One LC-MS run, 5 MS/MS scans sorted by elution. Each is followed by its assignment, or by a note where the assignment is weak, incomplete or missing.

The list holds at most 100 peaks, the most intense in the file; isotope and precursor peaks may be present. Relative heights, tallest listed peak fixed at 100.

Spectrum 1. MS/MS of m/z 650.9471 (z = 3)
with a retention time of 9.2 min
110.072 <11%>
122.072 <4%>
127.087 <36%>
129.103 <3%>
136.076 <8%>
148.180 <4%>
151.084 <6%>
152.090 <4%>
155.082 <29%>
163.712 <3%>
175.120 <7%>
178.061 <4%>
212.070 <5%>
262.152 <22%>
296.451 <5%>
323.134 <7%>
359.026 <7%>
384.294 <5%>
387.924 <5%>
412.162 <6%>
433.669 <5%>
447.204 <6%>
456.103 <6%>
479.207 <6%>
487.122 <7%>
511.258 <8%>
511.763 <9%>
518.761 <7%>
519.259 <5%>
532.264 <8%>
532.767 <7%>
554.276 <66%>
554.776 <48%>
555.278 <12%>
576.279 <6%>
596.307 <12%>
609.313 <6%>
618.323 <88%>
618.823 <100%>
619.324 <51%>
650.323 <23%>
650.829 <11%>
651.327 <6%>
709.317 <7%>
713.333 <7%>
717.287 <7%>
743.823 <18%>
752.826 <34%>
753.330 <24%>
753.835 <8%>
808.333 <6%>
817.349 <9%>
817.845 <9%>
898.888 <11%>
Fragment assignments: {"110.07": "H immonium", "127.09": "a2", "136.08": "Y immonium", "155.08": "b2", "175.12": "y1", "262.15": "y2", "709.32": "y14 2+", "717.29": "b8-H2O", "743.82": "y15-H2O 2+", "752.83": "y15 2+", "753.33": "y15 2+ isotope", "753.84": "y15 2+ 2nd isotope", "817.35": "y16 2+", "817.85": "y16 2+ isotope", "898.89": "y17 2+"}
Ranking:
* GPYESGSGHSSGLGHQESR + a sodium ion in place of a proton (+21.982 Da) (site open) (0.40)

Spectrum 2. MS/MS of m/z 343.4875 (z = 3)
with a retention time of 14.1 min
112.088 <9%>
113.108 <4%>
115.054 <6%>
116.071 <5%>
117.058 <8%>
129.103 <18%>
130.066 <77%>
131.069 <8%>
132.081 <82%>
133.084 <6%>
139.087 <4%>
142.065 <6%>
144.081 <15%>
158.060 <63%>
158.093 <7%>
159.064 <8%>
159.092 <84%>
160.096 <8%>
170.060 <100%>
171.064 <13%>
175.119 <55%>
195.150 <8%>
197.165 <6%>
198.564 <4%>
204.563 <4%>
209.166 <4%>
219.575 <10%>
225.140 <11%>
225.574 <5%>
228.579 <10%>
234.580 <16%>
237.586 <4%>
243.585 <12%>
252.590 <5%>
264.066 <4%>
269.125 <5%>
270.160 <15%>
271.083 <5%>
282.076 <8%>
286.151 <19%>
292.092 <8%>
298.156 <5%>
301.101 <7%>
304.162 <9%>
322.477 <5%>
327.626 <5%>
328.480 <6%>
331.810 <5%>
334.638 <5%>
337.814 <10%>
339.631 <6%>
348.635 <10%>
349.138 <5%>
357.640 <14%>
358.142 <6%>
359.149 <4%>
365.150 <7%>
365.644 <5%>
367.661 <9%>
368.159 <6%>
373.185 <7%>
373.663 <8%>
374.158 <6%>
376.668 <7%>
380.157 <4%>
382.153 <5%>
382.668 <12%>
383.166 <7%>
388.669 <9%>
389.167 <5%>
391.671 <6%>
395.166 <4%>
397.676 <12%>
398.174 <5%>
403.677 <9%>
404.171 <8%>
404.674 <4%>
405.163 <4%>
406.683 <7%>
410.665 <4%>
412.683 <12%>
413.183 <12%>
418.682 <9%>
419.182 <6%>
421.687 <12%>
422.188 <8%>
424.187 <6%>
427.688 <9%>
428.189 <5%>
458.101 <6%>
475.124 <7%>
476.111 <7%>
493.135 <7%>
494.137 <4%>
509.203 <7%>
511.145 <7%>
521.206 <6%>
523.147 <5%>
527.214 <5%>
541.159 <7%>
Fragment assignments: {"112.09": "R-NH3 immonium", "158.09": "b2 2+", "159.09": "W immonium", "160.10": "W immonium isotope", "175.12": "y1", "286.15": "y2-H2O", "292.09": "y5-H2O 2+", "298.16": "b2-NH3", "301.10": "y5 2+", "304.16": "y2", "337.81": "parent-NH3 3+", "348.64": "y6-H2O 2+", "349.14": "y6-H2O 2+ isotope", "357.64": "y6 2+", "358.14": "y6 2+ isotope", "373.19": "y3-H2O", "412.68": "y7-H2O 2+", "413.18": "y7-H2O 2+ isotope", "421.69": "y7 2+", "422.19": "y7 2+ isotope"}
Ranking:
* WKIDGSER with a calcium ion in place of two protons (+37.947 Da); the site is not settled (0.90)

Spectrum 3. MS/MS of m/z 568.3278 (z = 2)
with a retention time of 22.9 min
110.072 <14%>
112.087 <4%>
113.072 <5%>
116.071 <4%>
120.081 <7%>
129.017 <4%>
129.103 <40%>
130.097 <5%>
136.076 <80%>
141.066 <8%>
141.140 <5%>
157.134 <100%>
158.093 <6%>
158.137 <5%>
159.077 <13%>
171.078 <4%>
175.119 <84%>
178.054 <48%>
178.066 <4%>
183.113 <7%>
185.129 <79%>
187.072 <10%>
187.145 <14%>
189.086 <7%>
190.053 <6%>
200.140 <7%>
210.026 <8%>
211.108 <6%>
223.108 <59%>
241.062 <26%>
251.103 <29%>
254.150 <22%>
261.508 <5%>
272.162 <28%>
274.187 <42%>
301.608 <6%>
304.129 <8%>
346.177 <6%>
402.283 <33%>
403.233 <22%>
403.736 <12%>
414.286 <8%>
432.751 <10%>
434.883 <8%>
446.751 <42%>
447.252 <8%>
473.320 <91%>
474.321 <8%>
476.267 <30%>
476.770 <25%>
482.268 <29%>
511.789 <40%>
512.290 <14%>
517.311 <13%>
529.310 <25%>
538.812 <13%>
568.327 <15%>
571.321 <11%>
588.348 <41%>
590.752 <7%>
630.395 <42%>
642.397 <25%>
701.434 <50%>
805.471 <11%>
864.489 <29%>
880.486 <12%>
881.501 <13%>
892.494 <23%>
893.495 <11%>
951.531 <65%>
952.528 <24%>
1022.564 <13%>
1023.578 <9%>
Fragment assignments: {"112.09": "R-NH3 immonium", "136.08": "Y immonium", "141.07": "AS-H2O internal", "157.13": "a2", "158.09": "y1-NH3", "158.14": "a2 isotope", "159.08": "AS internal", "175.12": "y1", "185.13": "b2", "223.11": "SY-CO internal", "251.10": "SY internal", "254.15": "b3-H2O", "272.16": "b3", "274.19": "y2", "402.28": "y3", "432.75": "y6 2+", "476.27": "y7 2+", "476.77": "y7 2+ isotope", "511.79": "y8 2+", "512.29": "y8 2+ isotope", "568.33": "parent 2+", "571.32": "y4-NH3", "588.35": "y4", "701.43": "y5", "864.49": "y6", "951.53": "y7", "952.53": "y7 isotope", "1022.56": "y8"}
Ranking:
* LASYLE[Carbamidomethyl]KVR (0.75)

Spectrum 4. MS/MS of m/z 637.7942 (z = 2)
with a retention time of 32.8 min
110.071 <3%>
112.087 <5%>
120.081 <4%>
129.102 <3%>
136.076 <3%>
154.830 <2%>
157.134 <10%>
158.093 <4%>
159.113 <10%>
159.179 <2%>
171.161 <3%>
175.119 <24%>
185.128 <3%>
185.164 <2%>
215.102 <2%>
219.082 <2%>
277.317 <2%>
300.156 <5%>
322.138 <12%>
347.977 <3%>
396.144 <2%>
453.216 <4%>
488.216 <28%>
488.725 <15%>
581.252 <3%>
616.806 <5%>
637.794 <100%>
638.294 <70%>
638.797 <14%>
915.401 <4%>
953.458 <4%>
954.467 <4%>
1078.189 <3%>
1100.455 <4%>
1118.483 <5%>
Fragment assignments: {"112.09": "R-NH3 immonium", "136.08": "Y immonium", "157.13": "a2", "158.09": "y1-NH3", "175.12": "y1", "185.13": "b2", "322.14": "b3", "581.25": "y10 2+", "637.79": "parent 2+", "638.29": "parent 2+ isotope", "638.80": "parent 2+ 2nd isotope", "915.40": "b8", "953.46": "y8", "954.47": "y8 isotope", "1100.46": "b10"}
Ranking:
* LADMAEYVGQR with a sodium ion in place of a proton (+21.982 Da); the site is not settled (0.90)

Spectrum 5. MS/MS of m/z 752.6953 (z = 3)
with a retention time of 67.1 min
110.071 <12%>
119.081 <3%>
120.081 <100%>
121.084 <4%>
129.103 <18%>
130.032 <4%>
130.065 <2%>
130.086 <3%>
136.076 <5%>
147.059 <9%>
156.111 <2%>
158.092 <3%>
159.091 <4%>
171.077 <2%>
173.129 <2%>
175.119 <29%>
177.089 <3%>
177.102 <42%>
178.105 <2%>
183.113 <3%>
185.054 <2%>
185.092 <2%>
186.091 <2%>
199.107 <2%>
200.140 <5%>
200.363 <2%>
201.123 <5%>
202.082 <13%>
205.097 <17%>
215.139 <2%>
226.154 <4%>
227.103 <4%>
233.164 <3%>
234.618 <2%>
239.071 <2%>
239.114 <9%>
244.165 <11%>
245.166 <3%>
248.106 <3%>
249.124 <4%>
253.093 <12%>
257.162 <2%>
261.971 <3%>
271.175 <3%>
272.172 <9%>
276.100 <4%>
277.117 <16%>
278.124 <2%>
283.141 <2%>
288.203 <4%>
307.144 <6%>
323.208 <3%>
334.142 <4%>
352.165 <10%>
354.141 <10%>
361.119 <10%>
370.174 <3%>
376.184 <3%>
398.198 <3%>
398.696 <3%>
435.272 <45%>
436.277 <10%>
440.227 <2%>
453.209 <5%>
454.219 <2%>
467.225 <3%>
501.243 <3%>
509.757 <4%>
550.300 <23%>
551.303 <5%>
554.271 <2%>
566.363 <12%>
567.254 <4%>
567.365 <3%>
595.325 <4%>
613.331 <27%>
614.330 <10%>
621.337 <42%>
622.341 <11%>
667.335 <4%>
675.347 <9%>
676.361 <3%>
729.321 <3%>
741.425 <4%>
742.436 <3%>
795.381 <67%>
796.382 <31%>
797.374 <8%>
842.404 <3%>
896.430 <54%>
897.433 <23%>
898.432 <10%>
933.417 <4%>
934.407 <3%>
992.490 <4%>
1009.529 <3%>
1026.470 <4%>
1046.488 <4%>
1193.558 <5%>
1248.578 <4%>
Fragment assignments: {"110.07": "H immonium", "120.08": "F immonium", "121.08": "F immonium isotope", "158.09": "y1-NH3", "173.13": "VT-CO internal", "175.12": "y1", "177.10": "a2", "178.11": "a2 isotope", "183.11": "VT-H2O internal", "201.12": "VT internal", "202.08": "SN internal", "205.10": "b2", "215.14": "LT internal", "239.11": "TH internal", "248.11": "TC[Propionamide]-CO internal", "249.12": "FE-CO internal", "253.09": "HD internal", "271.18": "y2-NH3", "276.10": "TC[Propionamide] internal", "277.12": "FE internal", "278.12": "FE internal isotope", "288.20": "y2", "334.14": "ADF internal", "352.17": "b3", "354.14": "THD internal", "361.12": "C[Propionamide]AD internal", "376.18": "FEV internal", "398.20": "y6 2+", "398.70": "y6 2+ isotope", "435.27": "y3", "436.28": "y3 isotope", "453.21": "VTHD internal", "467.23": "EVTH internal", "550.30": "y4", "551.30": "y4 isotope", "621.34": "y5", "622.34": "y5 isotope", "795.38": "y6", "796.38": "y6 isotope", "896.43": "y7", "897.43": "y7 isotope", "898.43": "y7 2nd isotope", "933.42": "b8", "992.49": "y8-NH3", "1046.49": "b9", "1193.56": "y10-NH3"}
Ranking:
* GFFEVTHDISNLTC[Propionamide]ADFLR (0.90)

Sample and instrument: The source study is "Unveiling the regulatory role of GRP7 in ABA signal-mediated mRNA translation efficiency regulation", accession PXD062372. organism=Arabidopsis thaliana. The study examines how abscisic acid signalling regulates mRNA translation efficiency in Arabidopsis through the RNA-binding proteins GRP7 and GRP8. In this proteomics part, FLAG-tagged ribosomal protein eL18 was immunoprecipitated from transgenic seedlings to identify ribosome-associated proteins, with wild-type Col-0 seedlings as the negative control. Conditions of this sample: material: seedlings, 3 days old; strain: Col-0; genotype: wild type (no FLAG tag); extract: anti-FLAG immunoprecipitate; method: in-gel digest, nanoLC-MS/MS Q Exactive. Protein cleavage by trypsin. Which fragmentation method? HCD.